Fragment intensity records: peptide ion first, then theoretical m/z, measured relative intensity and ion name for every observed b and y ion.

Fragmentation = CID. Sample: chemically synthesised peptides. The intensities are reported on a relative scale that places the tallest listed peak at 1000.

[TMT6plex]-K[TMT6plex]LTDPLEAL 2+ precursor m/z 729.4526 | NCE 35
[458.797]=1000 <b4++>
[507.323]=30 <b5++>
[542.318]=110 <y5+>
[563.865]=180 <b6++>
[587.428]=30 <b1+>
[628.387]=730 <b7++>
[663.905]=440 <b8++>
[700.512]=30 <b2+>
[801.560]=20 <b3+>
[916.587]=300 <b4+>
[1126.724]=20 <b6+>

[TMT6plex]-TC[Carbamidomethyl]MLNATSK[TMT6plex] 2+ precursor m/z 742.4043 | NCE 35
[331.218]=290 <b1+>
[375.221]=20 <y5++>
[376.276]=460 <y1+>
[463.308]=830 <y2+>
[491.249]=620 <b2+>
[564.355]=920 <y3+>
[622.289]=1000 <b3+>
[635.393]=800 <y4+>
[735.373]=420 <b4+>
[749.435]=680 <y5+>
[849.416]=900 <b5+>
[862.520]=920 <y6+>
[920.453]=720 <b6+>
[993.560]=520 <y7+>
[1021.501]=540 <b7+>
[1108.533]=250 <b8+>
[1153.591]=710 <y8+>

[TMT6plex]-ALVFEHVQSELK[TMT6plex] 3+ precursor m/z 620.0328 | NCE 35
[376.276]=150 <y1+>
[414.291]=20 <b2+>
[463.768]=1000 <b6++>
[466.784]=20 <y6++>
[489.360]=200 <y2+>
[513.360]=340 <b3+>
[535.314]=60 <y7++>
[577.332]=370 <b8++>
[660.428]=50 <b4+>
[673.369]=10 <y9++>
[685.369]=150 <b10++>
[705.434]=330 <y4+>
[741.911]=80 <b11++>
[789.471]=300 <b5+>
[833.493]=250 <y5+>
[926.530]=70 <b6+>
[932.561]=80 <y6+>
[1025.598]=20 <b7+>

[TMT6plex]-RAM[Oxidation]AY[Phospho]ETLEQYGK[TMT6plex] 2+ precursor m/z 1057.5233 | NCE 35
[376.276]=730 <y1+>
[386.271]=240 <b1+>
[433.297]=540 <y2+>
[457.308]=170 <b2+>
[483.777]=30 <y6++>
[524.230]=40 <b6++>
[534.300]=20 <y7++>
[574.754]=120 <b7++>
[596.361]=630 <y3+>
[604.344]=140 <b3+>
[675.381]=80 <b4+>
[720.336]=50 <y9++>
[724.419]=1000 <y4+>
[755.855]=50 <y10++>
[759.847]=90 <b10++>
[829.373]=240 <y11++>
[841.378]=200 <b11++>
[853.462]=620 <y5+>
[864.891]=40 <y12++>
[869.889]=250 <b12++>
[918.411]=170 <b5+>
[966.546]=520 <y6+>
[1047.453]=120 <b6+>
[1067.593]=340 <y7+>
[1148.501]=120 <b7+>
[1196.636]=100 <y8+>
[1261.585]=170 <b8+>
[1390.628]=450 <b9+>
[1439.666]=90 <y9+>
[1510.703]=140 <y10+>
[1518.686]=110 <b10+>
[1657.738]=120 <y11+>
[1681.749]=190 <b11+>
[1728.775]=250 <y12+>
[1738.771]=90 <b12+>

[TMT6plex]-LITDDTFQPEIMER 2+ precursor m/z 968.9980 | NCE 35
[343.254]=310 <b1+>
[435.202]=60 <y3+>
[456.338]=280 <b2+>
[548.286]=250 <y4+>
[557.386]=120 <b3+>
[575.782]=20 <y9++>
[672.413]=720 <b4+>
[677.329]=20 <y5+>
[690.809]=40 <y11++>
[774.381]=550 <y6+>
[787.440]=930 <b5+>
[888.488]=180 <b6+>
[902.440]=120 <y7+>
[1035.556]=180 <b7+>
[1049.508]=130 <y8+>
[1150.556]=1000 <y9+>
[1163.615]=680 <b8+>
[1260.667]=10 <b9+>
[1265.583]=730 <y10+>
[1380.610]=170 <y11+>
[1389.710]=140 <b10+>
[1481.658]=410 <y12+>
[1502.794]=70 <b11+>
[1594.742]=320 <y13+>
[1633.834]=20 <b12+>
[1762.877]=100 <b13+>

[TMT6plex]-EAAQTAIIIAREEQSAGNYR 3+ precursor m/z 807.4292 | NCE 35
[338.182]=48 <y2+>
[359.213]=210 <b1+>
[430.250]=194 <b2+>
[452.225]=16 <y3+>
[501.287]=242 <b3+>
[509.247]=97 <y4+>
[580.284]=97 <y5+>
[605.284]=65 <y10++>
[629.346]=258 <b4+>
[640.803]=48 <y11++>
[667.316]=194 <y6+>
[684.414]=306 <b11++>
[697.345]=65 <y12++>
[730.393]=226 <b5+>
[748.935]=339 <b12++>
[753.887]=97 <y13++>
[795.374]=355 <y7+>
[813.457]=210 <b13++>
[845.947]=161 <y15++>
[877.486]=274 <b14++>
[896.471]=210 <y16++>
[914.514]=500 <b7+>
[921.002]=274 <b15++>
[924.417]=242 <y8+>
[956.521]=242 <b16++>
[960.500]=210 <y17++>
[985.031]=145 <b17++>
[996.019]=419 <y18++>
[1027.599]=274 <b8+>
[1031.537]=1000 <y19++>
[1042.053]=581 <b18++>
[1053.460]=306 <y9+>
[1123.584]=403 <b19++>
[1140.683]=97 <b9+>
[1209.561]=16 <y10+>
[1211.720]=65 <b10+>
[1280.598]=16 <y11+>

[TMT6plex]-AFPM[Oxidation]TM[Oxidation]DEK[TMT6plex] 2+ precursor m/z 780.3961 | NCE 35
[301.207]=250 <b1+>
[448.276]=750 <b2+>
[505.318]=1000 <y2+>
[630.296]=250 <y8++>
[1055.474]=500 <b7+>
[1112.516]=750 <y7+>

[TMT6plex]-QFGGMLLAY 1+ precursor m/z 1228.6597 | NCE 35
[358.229]=30 <b1+>
[505.297]=70 <b2+>
[562.319]=60 <b3+>
[619.340]=170 <b4+>
[750.381]=490 <b5+>
[863.465]=810 <b6+>
[871.438]=10 <y8+>
[976.549]=1000 <b7+>
[1047.586]=920 <b8+>

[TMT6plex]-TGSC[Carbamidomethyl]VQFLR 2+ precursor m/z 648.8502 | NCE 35
[288.203]=60 <y2+>
[331.218]=150 <b1+>
[388.239]=90 <b2+>
[435.271]=110 <y3+>
[475.271]=140 <b3+>
[483.745]=10 <y8++>
[563.330]=130 <y4+>
[662.398]=110 <y5+>
[734.370]=420 <b5+>
[822.429]=130 <y6+>
[862.429]=1000 <b6+>
[909.461]=130 <y7+>
[966.483]=620 <y8+>
[1009.497]=610 <b7+>
[1122.582]=470 <b8+>